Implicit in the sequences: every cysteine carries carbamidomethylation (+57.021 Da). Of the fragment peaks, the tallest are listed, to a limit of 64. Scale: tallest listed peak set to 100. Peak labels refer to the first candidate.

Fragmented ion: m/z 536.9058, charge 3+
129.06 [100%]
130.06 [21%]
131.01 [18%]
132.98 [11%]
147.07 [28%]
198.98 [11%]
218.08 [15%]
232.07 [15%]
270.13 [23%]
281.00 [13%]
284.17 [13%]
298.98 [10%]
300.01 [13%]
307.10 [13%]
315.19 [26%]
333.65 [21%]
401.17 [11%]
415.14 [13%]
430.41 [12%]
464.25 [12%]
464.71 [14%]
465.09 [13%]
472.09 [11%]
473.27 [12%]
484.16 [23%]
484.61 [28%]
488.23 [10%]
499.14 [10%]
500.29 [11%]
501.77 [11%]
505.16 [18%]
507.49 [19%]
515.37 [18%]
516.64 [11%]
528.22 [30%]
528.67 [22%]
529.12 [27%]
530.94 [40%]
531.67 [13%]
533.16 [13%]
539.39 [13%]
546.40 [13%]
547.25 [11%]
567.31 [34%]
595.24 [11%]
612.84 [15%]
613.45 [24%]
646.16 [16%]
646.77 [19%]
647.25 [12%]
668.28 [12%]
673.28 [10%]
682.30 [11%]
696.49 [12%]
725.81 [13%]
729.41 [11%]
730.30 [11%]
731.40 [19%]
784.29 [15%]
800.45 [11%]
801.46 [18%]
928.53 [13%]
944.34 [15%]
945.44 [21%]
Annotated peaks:
  147.07 y1 +K
  307.10 y2 +C
  595.24 y5 +SSN
  682.30 y6 +S
  472.09 y8++ +CT
  270.13 b2 +LR
  567.31 b4 +CH
  284.17 b4++
  464.25 b7++ +VCT
  129.06 y1-H2O
  530.94 precursor-H2O+++
Assignment: LRCHVCTSSSNCK
Probability correct: 99%
Other contenders: nothing close
Modified residues: only the fixed ones
Elemental formula: C61H105N23O22S3
Calculated monoisotopic mass: 1607.6967 Da
Mass error: -0.7 ppm
Matched intensity: 27%
Bond coverage: 7 of 12
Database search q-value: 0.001
Protein match: Lymphocyte antigen 6D (LY6D, Q14210)
Residues: 21-33
Taxon: Homo sapiens
Measured neutral mass: 1607.696 Da
Termini: one end was not made by the enzyme

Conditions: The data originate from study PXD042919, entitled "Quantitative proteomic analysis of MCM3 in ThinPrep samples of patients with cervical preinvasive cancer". Sample source (organism): Homo sapiens. Pilot clinical proteomics study testing whether proteins measured in residual ThinPrep cervical cytology samples (notably MCM3 and EVPL) can discriminate women with no lesion (NILM), ASC-US and low-grade lesion or worse (≥LSIL). These runs are the label-free DDA shotgun analyses of individual patient ThinPrep samples, measured in monthly batches on two Orbitrap instruments; targeted PRM was used for quantification. Sample conditions: material: cervical cytology cells (ThinPrep liquid-based sample); method: Orbitrap Fusion, DDA. The digest was prepared with trypsin. Expect fragment mass errors of up to 0.5 m/z.